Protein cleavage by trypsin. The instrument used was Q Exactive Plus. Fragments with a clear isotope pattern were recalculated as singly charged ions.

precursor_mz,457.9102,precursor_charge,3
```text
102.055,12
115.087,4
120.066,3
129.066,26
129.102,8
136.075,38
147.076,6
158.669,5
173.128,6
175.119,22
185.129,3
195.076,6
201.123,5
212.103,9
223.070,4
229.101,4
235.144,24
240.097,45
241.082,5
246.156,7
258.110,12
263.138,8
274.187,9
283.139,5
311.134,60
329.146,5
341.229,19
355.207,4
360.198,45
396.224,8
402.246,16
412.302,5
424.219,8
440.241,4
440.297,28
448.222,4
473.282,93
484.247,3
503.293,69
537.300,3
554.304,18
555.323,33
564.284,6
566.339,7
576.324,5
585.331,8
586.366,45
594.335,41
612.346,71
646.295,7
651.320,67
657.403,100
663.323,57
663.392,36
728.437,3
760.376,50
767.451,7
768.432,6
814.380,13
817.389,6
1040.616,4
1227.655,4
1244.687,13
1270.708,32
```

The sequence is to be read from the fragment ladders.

Precursor at m/z 457.9102 and 3+, hence neutral mass 1370.709 Da.

The y ions, taken from the C-terminus, build up from water plus a proton (19.018):
y1 175.119: +156.101 = R
y2 274.187: +99.068 = V
y3 402.246: +128.059 = Q
y4 503.293: +101.047 = T
y5 663.323: +160.030 = C(+57.02)
y6 760.376: +97.053 = P
y7 817.389: +57.013 = G
Remaining mass between the last y ion and MH+: 554.33 = a stretch of undetermined residues

b ladder, read from the N-terminal end, beginning with a proton (1.007):
b? 341.229: +340.222 = a stretch of undetermined residues
b? 440.297: +99.068 = V
b? 555.323: +115.026 = D
b? 612.346: +57.023 = G

So far the sequence reads {340.222}VDGPC(cam)TQVR, with masses in place of the unread parts.

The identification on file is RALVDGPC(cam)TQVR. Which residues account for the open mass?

340.222: RAL, 340.222 by calculation
Whole peptide: calculated 1370.709 Da, measured 1370.709.

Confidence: high
Peak identities:
m/z 612.346: b6
m/z 503.293: y4
m/z 663.323: y5
m/z 760.376: y6
m/z 594.335: b6-H2O
m/z 555.323: b5
m/z 440.297: b4
m/z 175.119: y1
m/z 341.229: b3
m/z 402.246: y3
m/z 274.187: y2
m/z 646.295: y5-NH3
m/z 564.284: y10-NH3^2
m/z 817.389: y7
m/z 412.302: a4